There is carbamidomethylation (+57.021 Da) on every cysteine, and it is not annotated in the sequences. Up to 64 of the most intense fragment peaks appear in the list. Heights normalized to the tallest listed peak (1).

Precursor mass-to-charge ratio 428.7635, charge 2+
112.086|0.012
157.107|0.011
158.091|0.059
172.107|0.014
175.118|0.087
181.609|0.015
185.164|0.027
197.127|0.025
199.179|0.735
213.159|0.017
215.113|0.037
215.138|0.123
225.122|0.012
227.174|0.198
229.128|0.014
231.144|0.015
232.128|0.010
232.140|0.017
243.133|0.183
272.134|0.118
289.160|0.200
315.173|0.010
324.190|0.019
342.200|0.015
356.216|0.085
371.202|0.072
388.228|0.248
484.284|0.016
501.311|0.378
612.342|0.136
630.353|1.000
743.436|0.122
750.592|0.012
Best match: LIELVGGR (0.99)
Precursor mass error: -6.2 ppm; Bond coverage: 7 of 7; Precursor neutral mass: 855.512 Da
What each peak is:
  175.118 y1
  232.140 y2
  289.160 y3
  388.228 y4
  501.311 y5
  630.353 y6
  743.436 y7
  227.174 b2
  356.216 b3
  157.107 y1-H2O
  158.091 y1-NH3
  215.113 y2-NH3
  272.134 y3-NH3
  371.202 y4-NH3
  484.284 y5-NH3
  612.342 y6-H2O
  199.179 a2
  185.164 internal-LV-CO
  213.159 internal-LV
  215.138 internal-IE-CO
  225.122 internal-IE-H2O
  243.133 internal-IE
  324.190 internal-ELV-H2O
  342.200 internal-ELV
  112.086 imm. R-NH3

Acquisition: Proteins were proteolysed with trypsin. The instrument was Orbitrap Fusion Lumos, and the fragmentation method was HCD.